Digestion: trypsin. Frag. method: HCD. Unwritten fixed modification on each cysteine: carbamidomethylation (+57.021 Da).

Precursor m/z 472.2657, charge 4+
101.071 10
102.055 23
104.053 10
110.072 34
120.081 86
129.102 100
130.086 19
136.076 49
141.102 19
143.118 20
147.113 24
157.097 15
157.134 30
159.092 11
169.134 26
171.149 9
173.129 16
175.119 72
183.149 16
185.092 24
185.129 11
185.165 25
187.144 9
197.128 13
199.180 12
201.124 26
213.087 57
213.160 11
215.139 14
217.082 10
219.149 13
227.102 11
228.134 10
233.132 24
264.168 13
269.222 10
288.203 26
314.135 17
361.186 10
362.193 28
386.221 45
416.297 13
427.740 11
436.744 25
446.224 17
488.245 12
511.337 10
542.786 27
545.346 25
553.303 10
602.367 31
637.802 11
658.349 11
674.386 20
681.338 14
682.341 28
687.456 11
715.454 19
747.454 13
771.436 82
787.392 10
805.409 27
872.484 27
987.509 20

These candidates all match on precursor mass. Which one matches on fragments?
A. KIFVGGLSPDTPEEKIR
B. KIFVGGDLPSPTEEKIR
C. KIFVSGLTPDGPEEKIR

Option A, KIFVGGLSPDTPEEKIR. How many b and y ions does each candidate match? 14 for A, 8 for B and 7 for C.

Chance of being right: 99%
Fragment annotation: {"175.119": "y_1", "288.203": "y_2", "416.297": "y_3", "674.386": "y_5", "771.436": "y_6", "386.221": "y_6^2", "872.484": "y_7", "436.744": "y_7^2", "987.509": "y_8", "542.786": "y_9^2", "362.193": "y_9^3", "545.346": "b_5", "602.367": "b_6", "715.454": "b_7", "427.740": "y_7-18^2", "264.168": "b_5-18^2", "687.456": "a_7", "228.134": "int. GGL", "314.135": "int. PDT", "361.186": "int. FVGG", "102.055": "immonium E", "120.081": "immonium F"}